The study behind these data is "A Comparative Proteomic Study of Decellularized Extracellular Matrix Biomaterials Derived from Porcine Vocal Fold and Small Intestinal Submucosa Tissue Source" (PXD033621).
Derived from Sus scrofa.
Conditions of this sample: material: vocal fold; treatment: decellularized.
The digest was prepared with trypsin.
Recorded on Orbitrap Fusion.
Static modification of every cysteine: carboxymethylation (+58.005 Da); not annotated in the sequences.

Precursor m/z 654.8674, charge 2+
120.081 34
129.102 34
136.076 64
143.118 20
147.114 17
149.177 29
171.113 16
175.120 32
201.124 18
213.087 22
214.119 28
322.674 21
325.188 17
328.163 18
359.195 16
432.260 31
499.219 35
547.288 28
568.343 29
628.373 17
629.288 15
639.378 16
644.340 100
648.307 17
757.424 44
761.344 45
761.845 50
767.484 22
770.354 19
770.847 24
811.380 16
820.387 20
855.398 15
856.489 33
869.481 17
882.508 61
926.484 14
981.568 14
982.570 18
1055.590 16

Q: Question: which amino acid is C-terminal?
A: R (arginine).

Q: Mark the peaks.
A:
ion	m/z
a2+	129.102
y1+	175.120
b4+	325.188
y6+	628.373
y7+	757.424
y8+	856.489
y10+	1055.590

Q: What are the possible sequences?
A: VGPAQVEALTAPR (95%)

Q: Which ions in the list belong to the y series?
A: y1, y6, y7, y8 and y10.

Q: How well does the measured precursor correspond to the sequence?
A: The calculated m/z equals 654.8672; accordingly, the error equals +0.4 ppm.